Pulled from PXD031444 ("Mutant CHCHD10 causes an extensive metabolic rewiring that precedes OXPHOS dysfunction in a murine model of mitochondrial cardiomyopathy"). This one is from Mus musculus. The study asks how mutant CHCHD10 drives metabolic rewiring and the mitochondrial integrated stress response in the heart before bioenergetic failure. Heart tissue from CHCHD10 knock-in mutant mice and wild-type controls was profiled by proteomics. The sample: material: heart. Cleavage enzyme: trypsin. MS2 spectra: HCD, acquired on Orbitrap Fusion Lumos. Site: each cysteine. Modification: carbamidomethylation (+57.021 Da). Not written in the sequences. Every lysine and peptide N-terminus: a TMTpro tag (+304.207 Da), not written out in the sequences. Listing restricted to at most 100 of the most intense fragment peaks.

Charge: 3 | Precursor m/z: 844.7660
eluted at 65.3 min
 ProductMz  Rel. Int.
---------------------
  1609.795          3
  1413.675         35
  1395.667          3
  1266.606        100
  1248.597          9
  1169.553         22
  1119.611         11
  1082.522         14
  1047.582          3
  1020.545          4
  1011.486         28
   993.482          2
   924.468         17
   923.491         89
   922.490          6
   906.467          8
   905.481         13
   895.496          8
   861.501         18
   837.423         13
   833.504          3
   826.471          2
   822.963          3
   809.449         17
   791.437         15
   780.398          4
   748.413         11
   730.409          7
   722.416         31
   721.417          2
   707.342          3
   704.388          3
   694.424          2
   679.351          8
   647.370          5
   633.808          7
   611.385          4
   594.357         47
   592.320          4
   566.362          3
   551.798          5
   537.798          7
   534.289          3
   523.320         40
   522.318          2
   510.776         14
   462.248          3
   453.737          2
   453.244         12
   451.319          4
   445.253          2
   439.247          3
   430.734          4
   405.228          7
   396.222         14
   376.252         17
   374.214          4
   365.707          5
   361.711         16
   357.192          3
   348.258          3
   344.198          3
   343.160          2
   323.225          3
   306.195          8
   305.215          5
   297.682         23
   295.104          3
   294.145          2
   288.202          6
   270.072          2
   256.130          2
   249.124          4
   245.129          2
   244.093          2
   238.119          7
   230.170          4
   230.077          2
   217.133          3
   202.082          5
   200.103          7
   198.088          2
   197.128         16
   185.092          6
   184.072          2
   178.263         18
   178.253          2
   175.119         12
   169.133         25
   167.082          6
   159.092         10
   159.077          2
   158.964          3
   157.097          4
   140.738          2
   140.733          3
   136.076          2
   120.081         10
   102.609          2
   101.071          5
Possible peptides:
- AFAQSNPVFPSASSGTSFAAQR (firm)
Elemental formula: C106[13C]7H171N29[15N]2O35
Monoisotopic mass: 2531.2729 Da
Precursor error: +1.3 ppm
Share of listed intensity explained: 71%
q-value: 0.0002
Precursor neutral mass: 2531.276 Da
Labelled peaks: {"101.071": "imm. Q", "120.081": "imm. F", "157.097": "int. PS-CO", "159.077": "int. SA", "167.082": "int. PS-H2O", "169.133": "int. PV-CO", "175.119": "y1", "184.072": "int. SN-H2O", "185.092": "int. PS", "197.128": "int. PV", "200.103": "int. AQ", "202.082": "int. SN", "217.133": "int. FP-CO", "238.119": "int. PSA-H2O", "245.129": "int. FP", "256.130": "int. PSA", "305.215": "tag ion", "343.160": "int. PSAS", "344.198": "int. PVF", "348.258": "a1", "357.192": "y3-NH3", "374.214": "y3", "376.252": "b1", "445.253": "y4", "523.320": "b2", "566.362": "a3", "592.320": "y5", "594.357": "b3", "633.808": "y13^2", "679.351": "y6", "694.424": "a4", "707.342": "y14^2", "722.416": "b4", "780.398": "y7", "791.437": "b5-H2O", "809.449": "b5", "837.423": "y8", "895.496": "a6", "905.481": "b6-H2O", "906.467": "b6-NH3", "923.491": "b6", "993.482": "y10-H2O", "1011.486": "y10", "1020.545": "b7", "1082.522": "y11", "1119.611": "b8", "1169.553": "y12", "1248.597": "y13-H2O", "1266.606": "y13", "1395.667": "y14-H2O", "1413.675": "y14", "1609.795": "y16"}